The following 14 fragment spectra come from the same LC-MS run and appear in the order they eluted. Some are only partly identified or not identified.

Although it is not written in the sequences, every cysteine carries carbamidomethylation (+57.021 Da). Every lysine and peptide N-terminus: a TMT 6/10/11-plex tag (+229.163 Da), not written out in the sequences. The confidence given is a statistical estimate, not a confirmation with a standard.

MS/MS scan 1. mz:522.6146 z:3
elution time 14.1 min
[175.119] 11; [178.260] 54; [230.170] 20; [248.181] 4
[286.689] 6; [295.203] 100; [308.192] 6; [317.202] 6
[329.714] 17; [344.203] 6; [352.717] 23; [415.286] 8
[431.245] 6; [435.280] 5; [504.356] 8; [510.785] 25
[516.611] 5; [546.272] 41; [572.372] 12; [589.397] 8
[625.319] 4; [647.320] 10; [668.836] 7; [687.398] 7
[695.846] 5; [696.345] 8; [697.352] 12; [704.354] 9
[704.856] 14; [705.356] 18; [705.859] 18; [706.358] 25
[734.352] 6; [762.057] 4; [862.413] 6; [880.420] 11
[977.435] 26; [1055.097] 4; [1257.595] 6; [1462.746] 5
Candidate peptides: not identified

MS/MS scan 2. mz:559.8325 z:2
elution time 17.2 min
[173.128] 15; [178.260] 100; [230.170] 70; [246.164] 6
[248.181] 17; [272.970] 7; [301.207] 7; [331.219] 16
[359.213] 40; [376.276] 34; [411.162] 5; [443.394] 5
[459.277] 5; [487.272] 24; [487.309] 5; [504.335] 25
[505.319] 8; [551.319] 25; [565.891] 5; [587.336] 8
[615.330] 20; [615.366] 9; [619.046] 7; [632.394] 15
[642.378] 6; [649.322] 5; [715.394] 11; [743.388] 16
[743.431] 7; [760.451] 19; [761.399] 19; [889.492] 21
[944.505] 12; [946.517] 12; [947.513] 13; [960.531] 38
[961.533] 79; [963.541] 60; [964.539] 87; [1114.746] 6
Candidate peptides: unidentified

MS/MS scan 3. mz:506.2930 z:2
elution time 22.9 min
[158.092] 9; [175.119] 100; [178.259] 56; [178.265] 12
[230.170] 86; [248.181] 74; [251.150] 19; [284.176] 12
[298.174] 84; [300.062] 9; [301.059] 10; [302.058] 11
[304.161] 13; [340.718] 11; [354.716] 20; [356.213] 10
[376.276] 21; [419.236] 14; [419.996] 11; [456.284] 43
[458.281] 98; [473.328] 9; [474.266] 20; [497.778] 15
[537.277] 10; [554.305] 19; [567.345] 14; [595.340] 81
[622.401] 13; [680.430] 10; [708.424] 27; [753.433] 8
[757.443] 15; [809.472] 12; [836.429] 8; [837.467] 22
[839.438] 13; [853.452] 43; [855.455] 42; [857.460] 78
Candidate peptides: unidentified

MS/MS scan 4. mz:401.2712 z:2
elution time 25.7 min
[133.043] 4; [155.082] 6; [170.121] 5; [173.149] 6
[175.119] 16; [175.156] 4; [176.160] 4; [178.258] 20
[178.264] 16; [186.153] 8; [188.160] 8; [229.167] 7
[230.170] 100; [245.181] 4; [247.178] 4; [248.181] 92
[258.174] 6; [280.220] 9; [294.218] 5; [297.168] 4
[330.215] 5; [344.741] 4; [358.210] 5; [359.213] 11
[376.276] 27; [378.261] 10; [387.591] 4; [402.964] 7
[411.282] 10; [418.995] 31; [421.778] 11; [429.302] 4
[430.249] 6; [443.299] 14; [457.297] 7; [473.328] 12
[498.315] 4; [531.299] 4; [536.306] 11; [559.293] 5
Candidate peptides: none found

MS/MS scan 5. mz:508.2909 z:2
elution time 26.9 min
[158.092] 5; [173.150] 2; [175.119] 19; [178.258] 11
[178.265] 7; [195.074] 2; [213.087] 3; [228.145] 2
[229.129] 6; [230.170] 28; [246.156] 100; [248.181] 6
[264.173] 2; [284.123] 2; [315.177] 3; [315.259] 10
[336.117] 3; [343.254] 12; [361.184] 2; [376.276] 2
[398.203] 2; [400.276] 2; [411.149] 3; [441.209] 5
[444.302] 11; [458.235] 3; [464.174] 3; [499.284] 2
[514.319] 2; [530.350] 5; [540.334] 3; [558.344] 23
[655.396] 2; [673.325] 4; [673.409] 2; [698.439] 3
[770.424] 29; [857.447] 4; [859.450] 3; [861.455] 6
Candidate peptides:
- LPSQDAR, probability 0.45
Ions assigned: 158.092 = y1-17, 175.119 = y1, 228.145 = y2-18, 229.129 = y2-17, 230.170 = cleaved tag, 246.156 = y2, 315.259 = a1, 343.254 = b1, 361.184 = y3, 499.284 = precursor-18(2+), 655.396 = b4, 673.325 = y6, 770.424 = b5

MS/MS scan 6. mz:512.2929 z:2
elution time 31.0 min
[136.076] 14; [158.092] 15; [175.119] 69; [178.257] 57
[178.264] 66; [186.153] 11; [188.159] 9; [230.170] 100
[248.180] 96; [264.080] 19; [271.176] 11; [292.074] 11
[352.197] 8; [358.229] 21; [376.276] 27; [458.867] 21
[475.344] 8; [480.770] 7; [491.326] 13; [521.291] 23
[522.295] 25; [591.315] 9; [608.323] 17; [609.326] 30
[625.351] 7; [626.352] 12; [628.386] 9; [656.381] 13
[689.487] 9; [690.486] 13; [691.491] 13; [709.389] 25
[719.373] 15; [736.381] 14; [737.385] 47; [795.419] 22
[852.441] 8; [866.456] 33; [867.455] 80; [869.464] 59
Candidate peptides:
- GAYSQIR, probability 0.90
Elemental formula: C42[13C]4H75N12[15N]O13
Ions assigned: 136.076 = immonium Y, 158.092 = y1-17, 175.119 = y1, 230.170 = cleaved tag, 271.176 = y2-17, 358.229 = b2, 521.291 = b3, 608.323 = b4, 736.381 = b5

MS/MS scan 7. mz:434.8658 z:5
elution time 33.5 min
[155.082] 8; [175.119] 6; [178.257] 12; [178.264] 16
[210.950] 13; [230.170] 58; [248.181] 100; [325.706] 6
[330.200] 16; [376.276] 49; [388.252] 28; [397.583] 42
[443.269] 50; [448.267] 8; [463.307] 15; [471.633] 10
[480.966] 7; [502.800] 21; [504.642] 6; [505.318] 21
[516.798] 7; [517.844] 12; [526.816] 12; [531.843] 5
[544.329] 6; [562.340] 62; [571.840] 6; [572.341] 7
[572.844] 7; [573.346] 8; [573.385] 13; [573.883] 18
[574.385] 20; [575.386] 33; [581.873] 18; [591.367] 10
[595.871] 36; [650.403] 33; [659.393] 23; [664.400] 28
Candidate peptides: none found

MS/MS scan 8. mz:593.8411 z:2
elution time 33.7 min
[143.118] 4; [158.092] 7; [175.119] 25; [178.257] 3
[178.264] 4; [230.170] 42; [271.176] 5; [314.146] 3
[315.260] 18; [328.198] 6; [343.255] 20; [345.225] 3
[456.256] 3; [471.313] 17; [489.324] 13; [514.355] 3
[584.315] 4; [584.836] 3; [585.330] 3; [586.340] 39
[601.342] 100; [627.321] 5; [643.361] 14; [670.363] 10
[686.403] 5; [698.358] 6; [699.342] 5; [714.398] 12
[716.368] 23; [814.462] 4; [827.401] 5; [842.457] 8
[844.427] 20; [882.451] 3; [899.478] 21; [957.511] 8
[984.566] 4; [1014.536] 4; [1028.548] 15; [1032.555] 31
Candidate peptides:
- LDGAGQQIR, probability 0.70
Ions assigned: 158.092 = y1-17, 175.119 = y1, 230.170 = cleaved tag, 271.176 = y2-17, 314.146 = internal-GQQ, 315.260 = a1, 343.255 = b1, 584.315 = y5-17, 584.836 = precursor-18(2+), 585.330 = precursor-17(2+), 586.340 = b4, 601.342 = y5, 643.361 = b5, 827.401 = y8-17, 844.427 = y8, 882.451 = b7-17, 899.478 = b7

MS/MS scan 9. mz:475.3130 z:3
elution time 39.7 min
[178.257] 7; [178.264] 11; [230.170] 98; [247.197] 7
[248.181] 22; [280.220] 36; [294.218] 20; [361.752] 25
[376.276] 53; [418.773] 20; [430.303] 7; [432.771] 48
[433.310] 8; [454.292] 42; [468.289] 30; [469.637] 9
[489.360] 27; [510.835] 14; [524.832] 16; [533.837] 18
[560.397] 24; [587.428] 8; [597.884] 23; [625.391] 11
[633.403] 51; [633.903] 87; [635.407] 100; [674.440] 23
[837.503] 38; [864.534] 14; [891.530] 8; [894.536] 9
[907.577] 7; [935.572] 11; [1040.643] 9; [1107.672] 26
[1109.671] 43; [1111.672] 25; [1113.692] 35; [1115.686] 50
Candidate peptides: unknown

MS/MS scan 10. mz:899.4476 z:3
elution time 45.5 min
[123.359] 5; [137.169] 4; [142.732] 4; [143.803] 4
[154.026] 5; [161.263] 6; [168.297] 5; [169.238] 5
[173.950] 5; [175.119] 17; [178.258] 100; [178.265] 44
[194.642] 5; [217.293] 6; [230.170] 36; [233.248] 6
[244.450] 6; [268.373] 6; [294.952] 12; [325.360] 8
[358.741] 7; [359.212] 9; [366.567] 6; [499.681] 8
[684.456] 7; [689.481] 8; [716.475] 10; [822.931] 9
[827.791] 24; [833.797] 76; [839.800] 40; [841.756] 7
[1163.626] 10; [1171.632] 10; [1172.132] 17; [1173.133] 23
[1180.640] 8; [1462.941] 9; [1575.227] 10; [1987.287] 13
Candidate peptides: unknown

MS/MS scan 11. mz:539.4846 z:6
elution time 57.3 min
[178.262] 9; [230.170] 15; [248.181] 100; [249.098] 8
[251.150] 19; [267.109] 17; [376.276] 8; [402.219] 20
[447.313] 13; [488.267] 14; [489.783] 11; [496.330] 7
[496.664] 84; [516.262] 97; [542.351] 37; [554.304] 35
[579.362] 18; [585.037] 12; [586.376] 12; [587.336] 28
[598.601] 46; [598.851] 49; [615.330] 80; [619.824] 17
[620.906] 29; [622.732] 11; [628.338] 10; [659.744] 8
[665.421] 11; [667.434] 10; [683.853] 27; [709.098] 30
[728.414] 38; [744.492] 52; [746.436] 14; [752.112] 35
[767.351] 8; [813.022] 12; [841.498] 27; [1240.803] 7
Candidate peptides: unknown

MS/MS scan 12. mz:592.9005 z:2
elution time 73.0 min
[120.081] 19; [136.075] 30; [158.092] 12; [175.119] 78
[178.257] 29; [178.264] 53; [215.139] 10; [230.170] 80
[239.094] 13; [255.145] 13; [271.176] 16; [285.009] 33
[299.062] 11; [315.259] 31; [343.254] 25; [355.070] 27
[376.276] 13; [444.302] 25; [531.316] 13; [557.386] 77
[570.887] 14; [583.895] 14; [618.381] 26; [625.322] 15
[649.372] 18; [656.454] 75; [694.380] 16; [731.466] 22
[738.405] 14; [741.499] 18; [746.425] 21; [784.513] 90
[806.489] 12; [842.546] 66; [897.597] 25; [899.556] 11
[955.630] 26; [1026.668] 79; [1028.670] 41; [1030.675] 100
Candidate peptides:
- LTLVQLLR, probability 0.95
Elemental formula: C52[13C]4H102N13[15N]O13
Ions assigned: 158.092 = y1-17, 175.119 = y1, 215.139 = internal-TL, 230.170 = cleaved tag, 271.176 = y2-17, 315.259 = a1, 343.254 = b1, 444.302 = b2, 557.386 = b3, 583.895 = precursor-18(2+), 656.454 = b4, 741.499 = y6, 784.513 = b5, 842.546 = y7, 897.597 = b6

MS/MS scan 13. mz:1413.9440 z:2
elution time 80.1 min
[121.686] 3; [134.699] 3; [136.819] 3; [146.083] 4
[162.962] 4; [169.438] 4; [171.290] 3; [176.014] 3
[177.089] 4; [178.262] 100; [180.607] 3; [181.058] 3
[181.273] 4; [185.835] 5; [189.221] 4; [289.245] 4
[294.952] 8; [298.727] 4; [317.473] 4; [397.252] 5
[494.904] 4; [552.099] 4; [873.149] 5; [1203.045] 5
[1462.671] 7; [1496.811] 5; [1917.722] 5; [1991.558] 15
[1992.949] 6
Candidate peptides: no reliable match

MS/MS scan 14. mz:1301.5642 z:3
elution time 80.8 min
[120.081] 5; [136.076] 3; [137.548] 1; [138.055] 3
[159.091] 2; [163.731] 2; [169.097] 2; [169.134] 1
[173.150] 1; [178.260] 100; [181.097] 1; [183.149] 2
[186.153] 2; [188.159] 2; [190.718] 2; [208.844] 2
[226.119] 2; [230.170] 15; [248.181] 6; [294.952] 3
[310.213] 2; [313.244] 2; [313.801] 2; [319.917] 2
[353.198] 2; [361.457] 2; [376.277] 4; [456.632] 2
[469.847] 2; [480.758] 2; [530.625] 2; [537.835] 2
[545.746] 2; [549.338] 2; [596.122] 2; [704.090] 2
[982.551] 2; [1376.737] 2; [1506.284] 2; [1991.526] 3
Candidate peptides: no reliable match

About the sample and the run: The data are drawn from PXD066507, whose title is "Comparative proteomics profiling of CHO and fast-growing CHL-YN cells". Taxon: Cricetulus griseus. Proteins were proteolysed with trypsin. Instrument: Orbitrap Fusion Lumos, HCD.